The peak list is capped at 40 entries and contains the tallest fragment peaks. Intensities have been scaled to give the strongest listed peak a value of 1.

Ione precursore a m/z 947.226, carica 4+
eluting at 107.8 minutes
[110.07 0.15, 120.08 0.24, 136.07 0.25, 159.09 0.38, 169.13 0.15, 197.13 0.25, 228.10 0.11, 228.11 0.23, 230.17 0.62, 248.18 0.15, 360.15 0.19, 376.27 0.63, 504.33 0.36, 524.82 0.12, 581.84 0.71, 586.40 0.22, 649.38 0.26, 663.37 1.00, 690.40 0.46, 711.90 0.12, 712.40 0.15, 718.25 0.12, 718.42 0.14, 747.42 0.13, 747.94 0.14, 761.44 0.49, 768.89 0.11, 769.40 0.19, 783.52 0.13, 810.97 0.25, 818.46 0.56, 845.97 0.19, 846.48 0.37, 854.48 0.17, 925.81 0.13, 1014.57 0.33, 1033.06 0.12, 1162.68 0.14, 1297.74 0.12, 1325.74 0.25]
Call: [TMT6plex]-K[TMT6plex]SFVQNYPVVSIEDPFDQDDWGAWQK[TMT6plex] (high, 90%)
Modifications: a TMT 6/10/11-plex tag on the N-terminus, a TMT 6/10/11-plex tag on K1 and a TMT 6/10/11-plex tag on K26 | Elemental formula: C167[13C]12H260N37[15N]3O50 | Bond coverage: 12 of 25 | Species: Mus musculus | Measured neutral mass: 3784.875 Da | Cleavage: one end was not made by the enzyme | Order not fixed by the main ion series: K1-Q5, I12-D14, P15-W21, G22-A23
Peak identities:
663.37  b7 2+
581.84  b6 2+
376.27  y1
230.17  cleaved tag
818.46  y5
761.44  b9 2+
690.40  y3
159.09  immonium W
846.48  b11-NH3 2+ iso1
504.33  y2
1325.74  b7
197.13  PV internal
136.07  immonium Y
810.97  b10 2+
120.08  immonium F
845.97  b11-NH3 2+
360.15  DPF internal
854.48  b11 2+
169.13  PV-CO internal
712.40  b8 2+ iso1
1162.68  b6
1033.06  b14 2+
718.25  PFDQDD internal
711.90  b8 2+
524.82  b5 2+

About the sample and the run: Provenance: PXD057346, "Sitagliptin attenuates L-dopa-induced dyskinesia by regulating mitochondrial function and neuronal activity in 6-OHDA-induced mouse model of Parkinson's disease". The origin of the sample is Mus musculus. Conditions of this sample: run type: fraction series; material: striatum; mixed conditions: vehicle + L-dopa and sitagliptin + L-dopa; fraction: fraction 11. Proteins were subjected to digestion with trypsin. MS instrument: Orbitrap Exploris 240 | fragmentation: HCD.